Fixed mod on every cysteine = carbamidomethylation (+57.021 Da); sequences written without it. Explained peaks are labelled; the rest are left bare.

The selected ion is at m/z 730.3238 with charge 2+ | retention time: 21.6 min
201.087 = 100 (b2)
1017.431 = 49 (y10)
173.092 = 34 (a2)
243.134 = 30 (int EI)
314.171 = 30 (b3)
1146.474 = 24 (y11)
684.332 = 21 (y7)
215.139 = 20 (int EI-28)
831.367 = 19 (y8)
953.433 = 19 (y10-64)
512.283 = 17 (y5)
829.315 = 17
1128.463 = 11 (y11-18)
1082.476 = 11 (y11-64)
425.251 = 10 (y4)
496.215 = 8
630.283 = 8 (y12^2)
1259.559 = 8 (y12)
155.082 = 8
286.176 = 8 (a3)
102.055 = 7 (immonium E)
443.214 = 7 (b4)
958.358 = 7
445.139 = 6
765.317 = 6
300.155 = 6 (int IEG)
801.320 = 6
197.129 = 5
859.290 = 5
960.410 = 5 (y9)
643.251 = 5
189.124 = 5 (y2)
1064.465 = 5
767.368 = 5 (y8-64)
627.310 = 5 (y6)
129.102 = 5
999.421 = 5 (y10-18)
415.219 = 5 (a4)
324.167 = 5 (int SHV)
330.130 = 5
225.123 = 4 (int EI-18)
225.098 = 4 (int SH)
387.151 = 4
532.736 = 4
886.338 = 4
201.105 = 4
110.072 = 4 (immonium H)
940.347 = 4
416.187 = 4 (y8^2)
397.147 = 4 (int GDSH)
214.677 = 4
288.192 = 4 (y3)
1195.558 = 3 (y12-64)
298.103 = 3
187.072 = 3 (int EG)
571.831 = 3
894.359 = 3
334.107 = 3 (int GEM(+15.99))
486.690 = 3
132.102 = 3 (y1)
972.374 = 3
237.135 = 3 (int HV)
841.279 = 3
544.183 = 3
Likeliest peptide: AEIEGEM(+15.99)GDSHVGL, probability 99%
PTMs: oxidation on M7
Formula: C59H94N16O25S
Calculated monoisotopic mass: 1458.6297 Da
Precursor error: +2.3 ppm
Intensity explained: 79%
Bond coverage: 12 of 13
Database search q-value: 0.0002
From protein: Protein RecA (recA, Q05358)
Protein's organism: Legionella pneumophila
Measured neutral mass: 1458.633 Da

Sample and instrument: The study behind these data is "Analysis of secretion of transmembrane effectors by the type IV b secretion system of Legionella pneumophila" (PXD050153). The sample was taken from Legionella pneumophila. Digest: trypsin. Spectra were recorded on Q Exactive using HCD fragmentation.